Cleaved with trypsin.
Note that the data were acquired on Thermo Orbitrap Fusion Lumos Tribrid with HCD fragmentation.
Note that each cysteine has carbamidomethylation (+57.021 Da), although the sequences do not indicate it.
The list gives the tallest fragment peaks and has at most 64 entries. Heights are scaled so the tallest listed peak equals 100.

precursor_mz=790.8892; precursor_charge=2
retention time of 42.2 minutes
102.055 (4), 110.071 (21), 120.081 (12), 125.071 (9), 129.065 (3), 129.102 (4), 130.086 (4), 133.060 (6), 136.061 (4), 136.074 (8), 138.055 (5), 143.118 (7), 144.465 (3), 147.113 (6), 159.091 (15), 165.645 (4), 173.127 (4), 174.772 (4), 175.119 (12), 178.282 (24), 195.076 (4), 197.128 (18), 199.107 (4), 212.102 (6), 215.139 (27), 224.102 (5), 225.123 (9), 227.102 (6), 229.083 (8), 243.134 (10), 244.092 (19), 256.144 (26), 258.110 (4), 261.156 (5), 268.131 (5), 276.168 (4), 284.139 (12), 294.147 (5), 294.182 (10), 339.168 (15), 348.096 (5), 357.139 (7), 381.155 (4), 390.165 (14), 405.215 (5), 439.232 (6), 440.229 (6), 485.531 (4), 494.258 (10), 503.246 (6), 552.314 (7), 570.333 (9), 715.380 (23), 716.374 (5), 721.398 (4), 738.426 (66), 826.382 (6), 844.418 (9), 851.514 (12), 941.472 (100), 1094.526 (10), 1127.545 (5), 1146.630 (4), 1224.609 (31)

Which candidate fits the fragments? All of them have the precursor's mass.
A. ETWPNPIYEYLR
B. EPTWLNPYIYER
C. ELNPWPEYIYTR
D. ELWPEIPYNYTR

Answer: C

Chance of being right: 99%
Identified fragments: y1 175.119, y2 276.168, y3 439.232, y4 552.314, y5 715.380, y6 844.418, y7 941.472, y8 1127.545, y9 1224.609, b2 243.134, b2-18 225.123, b3-18 339.168, a1 102.055, a2 215.139, int PEY 390.165, imm Y 136.074, imm W 159.091